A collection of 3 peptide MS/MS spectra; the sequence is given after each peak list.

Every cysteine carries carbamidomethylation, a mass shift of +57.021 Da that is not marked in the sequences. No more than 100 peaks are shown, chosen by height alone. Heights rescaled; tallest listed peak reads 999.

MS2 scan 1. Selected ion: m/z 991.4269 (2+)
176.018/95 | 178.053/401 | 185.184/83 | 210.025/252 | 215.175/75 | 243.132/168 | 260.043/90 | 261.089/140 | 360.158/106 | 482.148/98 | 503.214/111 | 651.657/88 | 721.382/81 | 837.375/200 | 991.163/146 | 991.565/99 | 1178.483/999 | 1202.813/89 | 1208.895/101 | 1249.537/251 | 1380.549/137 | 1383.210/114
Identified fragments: 837.38 y8; 1178.48 y11; 1249.54 y12; 1380.55 y13; 243.13 b2; 503.21 b4; 261.09 internal EM; 360.16 internal MEV
Sequence: IEMEVMAPEDSSGSTENR (0.90)
Modified residues: none
Precursor mass error: -0.6 ppm
Order not shown by the fragments: I1-E2, M3-E4, P8-D10, S11-R18

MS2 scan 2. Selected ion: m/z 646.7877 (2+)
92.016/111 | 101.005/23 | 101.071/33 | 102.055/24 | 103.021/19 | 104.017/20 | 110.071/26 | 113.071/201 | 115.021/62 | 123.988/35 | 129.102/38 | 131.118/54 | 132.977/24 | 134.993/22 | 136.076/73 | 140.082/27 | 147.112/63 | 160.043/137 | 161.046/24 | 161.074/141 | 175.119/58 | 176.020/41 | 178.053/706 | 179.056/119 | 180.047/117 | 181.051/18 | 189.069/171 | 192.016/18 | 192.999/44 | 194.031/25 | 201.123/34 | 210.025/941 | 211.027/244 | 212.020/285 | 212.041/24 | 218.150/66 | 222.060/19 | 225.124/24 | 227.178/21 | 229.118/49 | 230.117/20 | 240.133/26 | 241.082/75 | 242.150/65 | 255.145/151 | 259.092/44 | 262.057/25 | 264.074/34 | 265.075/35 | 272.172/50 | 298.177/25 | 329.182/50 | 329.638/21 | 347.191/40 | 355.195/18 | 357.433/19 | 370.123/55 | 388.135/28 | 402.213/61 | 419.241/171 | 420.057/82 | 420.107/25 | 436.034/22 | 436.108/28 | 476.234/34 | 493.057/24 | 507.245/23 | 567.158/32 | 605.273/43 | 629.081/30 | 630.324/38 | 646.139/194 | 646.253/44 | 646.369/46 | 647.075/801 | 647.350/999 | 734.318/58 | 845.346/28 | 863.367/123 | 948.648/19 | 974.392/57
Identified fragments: 147.11 y1; 218.15 y2; 347.19 y3; 476.23 y4; 605.27 y5; 734.32 y6; 863.37 y7; 189.07 b2; 129.10 y1-H2O; 201.12 y2-NH3; 329.18 y3-H2O; 845.35 y7-H2O; 974.39 y8-NH3; 161.07 a2; 101.07 Q immonium; 102.06 E immonium
Sequence: GMLQEEEEEAK (0.99)
Modified residues: none
Precursor mass error: +0.5 ppm
Order not shown by the fragments: G1-M2, L3-Q4

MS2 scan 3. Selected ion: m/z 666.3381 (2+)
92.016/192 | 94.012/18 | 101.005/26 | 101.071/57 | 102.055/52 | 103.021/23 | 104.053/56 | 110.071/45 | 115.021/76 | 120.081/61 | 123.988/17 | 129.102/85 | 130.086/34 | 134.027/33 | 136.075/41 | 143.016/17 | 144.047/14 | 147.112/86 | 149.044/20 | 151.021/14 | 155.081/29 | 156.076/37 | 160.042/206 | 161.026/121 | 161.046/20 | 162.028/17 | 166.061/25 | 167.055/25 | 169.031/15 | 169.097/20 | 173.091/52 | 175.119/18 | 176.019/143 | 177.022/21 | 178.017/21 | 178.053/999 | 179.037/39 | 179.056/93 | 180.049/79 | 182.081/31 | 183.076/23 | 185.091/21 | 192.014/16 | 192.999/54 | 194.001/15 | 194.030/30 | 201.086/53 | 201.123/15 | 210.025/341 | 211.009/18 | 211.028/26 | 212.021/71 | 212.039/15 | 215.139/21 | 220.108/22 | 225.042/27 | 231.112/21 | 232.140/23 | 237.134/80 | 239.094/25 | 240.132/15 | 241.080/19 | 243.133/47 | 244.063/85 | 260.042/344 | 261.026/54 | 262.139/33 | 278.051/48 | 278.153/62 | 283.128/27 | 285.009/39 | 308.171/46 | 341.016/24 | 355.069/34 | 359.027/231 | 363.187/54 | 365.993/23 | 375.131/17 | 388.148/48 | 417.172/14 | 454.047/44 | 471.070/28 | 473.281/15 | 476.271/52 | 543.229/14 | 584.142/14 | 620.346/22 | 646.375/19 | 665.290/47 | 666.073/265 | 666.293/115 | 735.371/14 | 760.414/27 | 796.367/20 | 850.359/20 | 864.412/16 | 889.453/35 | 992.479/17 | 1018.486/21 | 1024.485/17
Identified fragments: 147.11 y1; 262.14 y2; 363.19 y3; 476.27 y4; 646.38 y6; 760.41 y7; 889.45 y8; 201.09 b2; 129.10 y1-H2O; 130.09 y1-NH3; 183.08 b2-H2O; 102.06 a1; 173.09 a2
Sequence: EALEENGIITDK (0.90)
Modified residues: none
Precursor mass error: +0.0 ppm
Order not shown by the fragments: E1-A2, L3-E4, G7-I8

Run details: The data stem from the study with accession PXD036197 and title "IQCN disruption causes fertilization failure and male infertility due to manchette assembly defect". The sample was taken from Mus musculus. The protease here was trypsin. Instrument of acquisition: Q Exactive HF. These are deconvoluted peaks, so an ion of higher charge, the precursor included, can appear at its 1+ m/z.